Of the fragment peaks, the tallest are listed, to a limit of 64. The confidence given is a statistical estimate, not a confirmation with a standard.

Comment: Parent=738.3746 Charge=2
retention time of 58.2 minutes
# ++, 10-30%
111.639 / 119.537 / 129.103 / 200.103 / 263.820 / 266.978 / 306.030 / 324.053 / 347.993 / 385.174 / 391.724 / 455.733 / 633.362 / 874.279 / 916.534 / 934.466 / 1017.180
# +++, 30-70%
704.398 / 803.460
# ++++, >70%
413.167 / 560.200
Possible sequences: {"[Gln->pyro-Glu]-QSDVM[Oxidation]IVAGTLTNK": "90%"}
Calculated monoisotopic mass: 1474.7337 Da; Intensity explained: 58%; Residues whose order the peaks leave open: Q1-V4, G9-K14
Labelled peaks: 129.103 y1-H2O, 385.174 a4, 413.167 b4, 560.200 b5, 633.362 y6, 704.398 y7, 803.460 y8, 916.534 y9

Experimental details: Sample: Homo sapiens. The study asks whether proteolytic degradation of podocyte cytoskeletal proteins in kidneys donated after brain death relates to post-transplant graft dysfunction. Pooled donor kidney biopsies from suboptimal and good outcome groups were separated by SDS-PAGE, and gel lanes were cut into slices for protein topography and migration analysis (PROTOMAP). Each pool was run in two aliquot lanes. Experimental condition: run type: fraction series; material: kidney cortex biopsy, pooled; fraction: gel slice 21. Protease used: trypsin. MS/MS acquired on Q Exactive HF.